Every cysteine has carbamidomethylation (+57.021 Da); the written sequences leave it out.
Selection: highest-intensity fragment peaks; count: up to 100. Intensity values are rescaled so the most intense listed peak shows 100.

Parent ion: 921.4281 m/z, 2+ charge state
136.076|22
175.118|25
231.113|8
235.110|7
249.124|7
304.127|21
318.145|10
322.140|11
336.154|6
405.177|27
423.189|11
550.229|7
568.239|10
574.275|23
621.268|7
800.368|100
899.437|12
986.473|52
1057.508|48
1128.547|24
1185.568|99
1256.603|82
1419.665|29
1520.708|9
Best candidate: SSFTYAGAASVPEFHDR [99%]
PTMs: none; Elemental formula: C82H116N22O27; Theoretical neutral mass: 1840.8380 Da; Error: +2.0 ppm; Bonds covered: 11 of 16; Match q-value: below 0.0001; Measured neutral mass: 1840.842 Da; Residues the ladder does not order: S1-F3, P12-E13, F14-D16
Ion assignments:
immonium Y: 136.076
y1+: 175.118
int(FT-H2O): 231.113
int(SF): 235.110
int(FT): 249.124
b3-H2O+: 304.127
int(SFT-H2O): 318.145
b3+: 322.140
int(SFT): 336.154
b4-H2O+: 405.177
b4+: 423.189
b5-H2O+: 568.239
y4+: 574.275
y6+: 800.368
y7+: 899.437
y8+: 986.473
y9+: 1057.508
y10+: 1128.547
y11+: 1185.568
y12+: 1256.603
y13+: 1419.665
y14+: 1520.708

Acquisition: Sample from Microbacterium sp. Experimental condition: strain: HG3. Peptides were produced with trypsin as the protease. Run on Q Exactive HF.